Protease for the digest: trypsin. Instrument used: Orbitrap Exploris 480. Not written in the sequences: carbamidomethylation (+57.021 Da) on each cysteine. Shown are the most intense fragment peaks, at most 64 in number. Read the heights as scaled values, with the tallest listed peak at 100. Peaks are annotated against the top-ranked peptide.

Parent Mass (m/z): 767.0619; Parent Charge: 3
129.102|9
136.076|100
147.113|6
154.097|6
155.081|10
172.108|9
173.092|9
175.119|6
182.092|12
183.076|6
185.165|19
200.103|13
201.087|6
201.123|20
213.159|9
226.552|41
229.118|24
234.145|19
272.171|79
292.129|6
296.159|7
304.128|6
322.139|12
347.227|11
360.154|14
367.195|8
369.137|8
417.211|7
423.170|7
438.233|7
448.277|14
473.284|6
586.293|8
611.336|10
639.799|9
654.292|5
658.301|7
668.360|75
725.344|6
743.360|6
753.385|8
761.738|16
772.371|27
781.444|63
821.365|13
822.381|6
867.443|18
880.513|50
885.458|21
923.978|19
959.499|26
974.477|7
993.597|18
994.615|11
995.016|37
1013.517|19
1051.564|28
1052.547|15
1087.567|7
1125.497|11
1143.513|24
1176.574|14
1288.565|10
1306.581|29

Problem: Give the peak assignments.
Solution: 136.076 (immonium Y), 668.360 (y6), 781.444 (y7), 880.513 (y8), 1306.581 (b12), 229.118 (int EV), 1143.513 (b11), 201.123 (int LS), 185.165 (int IV-CO), 234.145 (y2), 993.597 (y9), 448.277 (y4), 322.139 (int GYT), 347.227 (y3), 1125.497 (b11-H2O), 1288.565 (b12-H2O), 611.336 (y5), 173.092 (a2), 129.102 (y1-H2O), 213.159 (int IV), 369.137 (b4-H2O), 201.087 (b2), 147.113 (y1), 304.128 (int GYT-H2O), 183.076 (b2-H2O), 743.360 (b7), 725.344 (b7-H2O)

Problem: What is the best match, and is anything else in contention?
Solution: EAADVKEVEDGYIVLGYTLSK, 99%

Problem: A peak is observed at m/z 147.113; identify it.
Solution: The peak at m/z 147.113 is assigned to y1, which represents the last residue (K), charge 1+.

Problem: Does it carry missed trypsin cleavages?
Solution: The chain stayed uncut after K6, which makes 1.

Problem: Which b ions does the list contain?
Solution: b2, b7, b11 and b12.

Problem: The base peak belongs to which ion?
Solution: m/z 136.076 is immonium Y: the immonium ion of tyrosine.